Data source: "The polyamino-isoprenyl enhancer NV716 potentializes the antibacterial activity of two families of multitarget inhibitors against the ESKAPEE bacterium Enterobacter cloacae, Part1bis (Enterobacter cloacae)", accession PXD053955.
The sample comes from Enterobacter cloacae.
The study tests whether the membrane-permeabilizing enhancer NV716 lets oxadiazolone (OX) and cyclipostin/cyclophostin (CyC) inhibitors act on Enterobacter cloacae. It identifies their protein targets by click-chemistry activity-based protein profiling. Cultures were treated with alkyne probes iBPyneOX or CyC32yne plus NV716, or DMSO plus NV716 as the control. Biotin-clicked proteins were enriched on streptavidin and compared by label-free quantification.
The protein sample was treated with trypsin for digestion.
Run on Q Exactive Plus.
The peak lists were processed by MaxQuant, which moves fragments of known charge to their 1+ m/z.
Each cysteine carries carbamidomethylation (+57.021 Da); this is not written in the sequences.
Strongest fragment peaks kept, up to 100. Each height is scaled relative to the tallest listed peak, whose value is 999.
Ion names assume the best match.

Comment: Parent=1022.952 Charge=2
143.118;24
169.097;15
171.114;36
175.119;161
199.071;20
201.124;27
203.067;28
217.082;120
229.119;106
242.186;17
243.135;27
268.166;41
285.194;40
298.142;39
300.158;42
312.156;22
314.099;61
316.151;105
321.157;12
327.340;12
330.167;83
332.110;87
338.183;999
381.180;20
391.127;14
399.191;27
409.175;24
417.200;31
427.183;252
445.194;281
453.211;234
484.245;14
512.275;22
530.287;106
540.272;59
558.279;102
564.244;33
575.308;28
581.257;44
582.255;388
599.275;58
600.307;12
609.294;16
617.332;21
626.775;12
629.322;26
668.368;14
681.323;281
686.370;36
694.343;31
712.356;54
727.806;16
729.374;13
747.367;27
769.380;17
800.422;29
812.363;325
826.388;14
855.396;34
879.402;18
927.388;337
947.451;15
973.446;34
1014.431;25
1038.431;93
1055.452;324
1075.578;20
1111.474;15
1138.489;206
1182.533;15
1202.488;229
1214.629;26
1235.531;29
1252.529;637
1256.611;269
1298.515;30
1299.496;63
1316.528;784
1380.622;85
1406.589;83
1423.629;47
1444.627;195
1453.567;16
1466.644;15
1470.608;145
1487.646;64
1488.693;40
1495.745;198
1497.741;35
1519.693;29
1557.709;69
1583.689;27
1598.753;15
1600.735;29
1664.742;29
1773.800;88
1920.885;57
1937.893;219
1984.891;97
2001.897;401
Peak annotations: 175.119 is y1; 338.183 is y2; 453.211 is y3; 582.255 is y4; 681.323 is y5; 812.363 is y6; 927.388 is y7; 1055.452 is y8; 1202.488 is y9; 1316.528 is y10; 229.119 is b2; 316.151 is b3; 445.194 is b4; 558.279 is b5; 729.374 is b6; 321.157 is y2-NH3; 564.244 is y4-H2O; 1038.431 is y8-NH3; 1138.489 is y9-CH4SO; 1252.529 is y10-CH4SO; 1298.515 is y10-H2O; 1299.496 is y10-NH3; 1423.629 is y11-CH4SO; 1470.608 is y11-NH3; 1583.689 is y12-NH3; 298.142 is b3-H2O; 427.183 is b4-H2O; 540.272 is b5-H2O; 712.356 is b6-NH3; 826.388 is b7-NH3; 201.124 is a2; 417.200 is a4; 530.287 is a5; 1014.431 is p-NH3++; 199.071 is internal-SE-H2O; 203.067 is internal-DS; 217.082 is internal-SE; 243.135 is internal-EL; 285.194 is internal-LK[Carbamyl]; 312.156 is internal-SEL-H2O; 314.099 is internal-DSE-H2O; 330.167 is internal-SEL; 332.110 is internal-DSE; 391.127 is internal-M[Oxidation]QD
Match: LDSELK[Carbamyl]NM[Oxidation]QDMVEDYR 90%
Modifications: carbamylation on K6 and oxidation on M8
Matched intensity: 71%
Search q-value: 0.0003
Source protein: Keratin, type II cytoskeletal 1 (KRT1, P04264)
Order not shown by the fragments: L1-D2